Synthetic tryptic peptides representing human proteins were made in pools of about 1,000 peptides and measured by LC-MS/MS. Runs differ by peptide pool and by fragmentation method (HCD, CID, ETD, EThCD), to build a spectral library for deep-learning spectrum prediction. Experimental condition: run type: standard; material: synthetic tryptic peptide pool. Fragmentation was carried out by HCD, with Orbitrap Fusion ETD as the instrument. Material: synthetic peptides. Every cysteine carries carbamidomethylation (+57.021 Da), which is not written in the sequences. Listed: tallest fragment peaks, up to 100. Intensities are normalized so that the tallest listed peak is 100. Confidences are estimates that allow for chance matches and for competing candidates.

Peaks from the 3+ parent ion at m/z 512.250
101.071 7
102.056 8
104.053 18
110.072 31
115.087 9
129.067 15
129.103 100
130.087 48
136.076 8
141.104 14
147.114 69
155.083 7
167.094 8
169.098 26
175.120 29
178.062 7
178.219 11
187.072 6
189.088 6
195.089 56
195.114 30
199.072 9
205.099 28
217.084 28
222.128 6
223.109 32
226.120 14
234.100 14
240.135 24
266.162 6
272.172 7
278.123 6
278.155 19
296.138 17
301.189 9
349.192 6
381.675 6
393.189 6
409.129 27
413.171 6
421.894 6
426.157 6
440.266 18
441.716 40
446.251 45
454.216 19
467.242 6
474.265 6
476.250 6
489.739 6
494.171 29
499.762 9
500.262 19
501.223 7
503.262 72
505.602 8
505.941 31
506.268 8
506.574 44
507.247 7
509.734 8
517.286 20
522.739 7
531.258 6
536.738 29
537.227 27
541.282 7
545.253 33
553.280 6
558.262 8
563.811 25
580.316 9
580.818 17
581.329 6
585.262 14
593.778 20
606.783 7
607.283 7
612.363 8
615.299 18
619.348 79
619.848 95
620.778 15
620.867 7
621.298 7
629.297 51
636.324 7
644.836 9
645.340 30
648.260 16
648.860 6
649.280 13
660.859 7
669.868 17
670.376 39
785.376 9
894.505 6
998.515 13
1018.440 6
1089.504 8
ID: [-17.0265]-QCHKPQQQAPAMK
How sure: very strong
Elemental formula: C64H103N21O19S2
Matched intensity: 41%
Cleavages seen: 10 of 12
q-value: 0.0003
Residues whose order the peaks leave open: Q1-C2, P5-Q6
Fragment ions:
101.071 → imm Q
104.053 → imm M
110.072 → imm H
129.103 → y1-H2O
130.087 → y1-NH3
147.114 → y1
240.135 → internal APA
278.155 → y2
349.192 → y3
381.675 → b6++
409.129 → b3
421.894 → y11+++
446.251 → y4
499.762 → y9++
500.262 → y5-NH3
501.223 → b8-NH3++
506.574 → precursor-NH3+++
509.734 → b8++
517.286 → y5
536.738 → b9-NH3++
537.227 → b4
545.253 → b9++
553.280 → internal PQQQA
563.811 → y10++
585.262 → b10-NH3++
593.778 → b10++
620.778 → b11-NH3++
629.297 → b11++
645.340 → y6
998.515 → y9
1089.504 → b9